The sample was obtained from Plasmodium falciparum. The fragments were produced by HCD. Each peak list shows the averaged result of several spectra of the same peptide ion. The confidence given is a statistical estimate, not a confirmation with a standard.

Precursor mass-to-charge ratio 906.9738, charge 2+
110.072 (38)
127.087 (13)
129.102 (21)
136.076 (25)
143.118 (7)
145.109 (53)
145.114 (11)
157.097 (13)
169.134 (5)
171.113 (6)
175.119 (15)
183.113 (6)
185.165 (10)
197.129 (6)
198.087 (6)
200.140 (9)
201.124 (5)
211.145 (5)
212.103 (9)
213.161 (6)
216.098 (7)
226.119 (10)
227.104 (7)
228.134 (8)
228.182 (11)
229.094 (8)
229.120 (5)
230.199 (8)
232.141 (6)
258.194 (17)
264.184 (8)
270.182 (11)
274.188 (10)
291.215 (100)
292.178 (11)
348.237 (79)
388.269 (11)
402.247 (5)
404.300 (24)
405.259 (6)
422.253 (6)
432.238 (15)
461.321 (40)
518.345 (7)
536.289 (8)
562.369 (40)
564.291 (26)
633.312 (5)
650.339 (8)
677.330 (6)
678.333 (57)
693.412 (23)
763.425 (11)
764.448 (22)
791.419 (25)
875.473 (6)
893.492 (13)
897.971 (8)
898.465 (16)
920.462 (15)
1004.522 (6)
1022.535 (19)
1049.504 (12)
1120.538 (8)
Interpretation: [iTRAQ4plex]-FGTNNIEEAMTLGK[iTRAQ4plex], 0.99
PTMs: an iTRAQ 4-plex tag on the N-terminus and an iTRAQ 4-plex tag on K14 | Monoisotopic mass: 1811.9331 Da | Residues whose order the peaks leave open: G2-N4
Fragment assignments:
143.118,internal LG-CO
145.109,tag ion
171.113,internal LG
198.087,internal TN-H2O
200.140,internal NI-CO
216.098,internal TN
228.134,internal NI
229.094,internal NN
264.184,a1
274.188,y1-NH3
291.215,y1
292.178,b1
348.237,y2
422.253,a3
432.238,b3-H2O
461.321,y3
536.289,a4
562.369,y4
564.291,b4
650.339,a5
678.333,b5
693.412,y5
763.425,a6
764.448,y6
791.419,b6
875.473,y7-H2O
893.492,y7
897.971,p-H2O²⁺
898.465,p-NH3²⁺
920.462,b7
1004.522,y8-H2O
1022.535,y8
1049.504,b8
1120.538,b9